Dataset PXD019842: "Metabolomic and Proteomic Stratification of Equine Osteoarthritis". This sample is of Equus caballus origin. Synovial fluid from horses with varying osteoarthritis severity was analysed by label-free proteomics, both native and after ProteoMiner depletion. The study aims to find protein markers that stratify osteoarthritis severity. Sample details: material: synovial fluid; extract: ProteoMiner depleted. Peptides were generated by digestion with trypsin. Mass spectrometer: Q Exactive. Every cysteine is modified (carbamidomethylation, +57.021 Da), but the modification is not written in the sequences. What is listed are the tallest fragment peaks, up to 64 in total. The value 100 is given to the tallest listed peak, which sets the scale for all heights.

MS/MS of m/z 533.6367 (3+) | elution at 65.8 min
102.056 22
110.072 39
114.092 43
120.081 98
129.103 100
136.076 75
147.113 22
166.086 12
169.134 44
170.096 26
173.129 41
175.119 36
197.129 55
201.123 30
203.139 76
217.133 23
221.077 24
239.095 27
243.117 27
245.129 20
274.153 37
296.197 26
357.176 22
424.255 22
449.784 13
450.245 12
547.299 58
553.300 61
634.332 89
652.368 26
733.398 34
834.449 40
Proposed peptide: PVVQEVLTVSPFQR
Certainty: 99%
Mods: none
Chemical formula: C73H119N19O21
Mass error: +3.4 ppm
Share of listed intensity explained: 62%
Cleavages seen: 11 of 13
From protein: Complement component C6 (C6, A0A5F5PZ48)
Species: Equus caballus
Measured neutral mass: 1597.888 Da
Order not fixed by the main ion series: P1-V2, F12-Q13
Peak annotations:
Imm-E	102.056
Imm-F	120.081
a2	169.134
int. TV-28	173.129
y1	175.119
b2	197.129
int. TV	201.123
int. PF-28	217.133
int. PF	245.129
y4(2+)	274.153
b3	296.197
int. VQE	357.176
b4	424.255
y3	450.245
y4	547.299
b5	553.300
y5	634.332
b6	652.368
y6	733.398
y7	834.449